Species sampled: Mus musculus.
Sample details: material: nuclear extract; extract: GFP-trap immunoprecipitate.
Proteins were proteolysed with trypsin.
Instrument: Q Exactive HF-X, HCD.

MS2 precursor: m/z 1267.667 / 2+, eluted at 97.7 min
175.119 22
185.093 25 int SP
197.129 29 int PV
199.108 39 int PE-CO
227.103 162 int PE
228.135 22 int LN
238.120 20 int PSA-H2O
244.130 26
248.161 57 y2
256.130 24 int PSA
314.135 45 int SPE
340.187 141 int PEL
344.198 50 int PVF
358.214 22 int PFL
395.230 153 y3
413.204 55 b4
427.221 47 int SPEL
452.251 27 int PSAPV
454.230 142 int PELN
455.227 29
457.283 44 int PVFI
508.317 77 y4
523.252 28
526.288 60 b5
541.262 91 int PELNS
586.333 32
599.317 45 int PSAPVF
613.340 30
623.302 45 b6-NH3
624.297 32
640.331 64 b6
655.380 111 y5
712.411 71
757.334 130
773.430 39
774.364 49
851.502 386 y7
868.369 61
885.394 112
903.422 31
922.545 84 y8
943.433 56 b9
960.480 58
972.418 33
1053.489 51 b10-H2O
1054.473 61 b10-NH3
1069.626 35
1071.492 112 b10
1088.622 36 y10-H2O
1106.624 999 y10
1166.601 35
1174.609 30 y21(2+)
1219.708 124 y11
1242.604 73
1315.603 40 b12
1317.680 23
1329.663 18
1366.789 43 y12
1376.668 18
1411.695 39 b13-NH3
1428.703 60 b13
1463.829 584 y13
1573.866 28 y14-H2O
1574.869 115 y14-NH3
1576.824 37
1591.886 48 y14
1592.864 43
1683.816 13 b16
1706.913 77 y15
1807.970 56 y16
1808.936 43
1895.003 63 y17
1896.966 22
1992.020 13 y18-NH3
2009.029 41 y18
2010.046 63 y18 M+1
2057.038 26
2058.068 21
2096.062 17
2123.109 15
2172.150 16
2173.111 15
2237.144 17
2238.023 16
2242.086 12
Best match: VSPELNSTDQPFLPSAPVFIFTK
Estimated probability: 0.99
Mods: none
Chemical formula: C119H180N26O35
Explained intensity: 79%
Cleavages seen: 17 of 22
Protein's organism: Mus musculus
Order taken from the database: V1-S2, P3-E4, P14-S15, P17-V18, T22-K23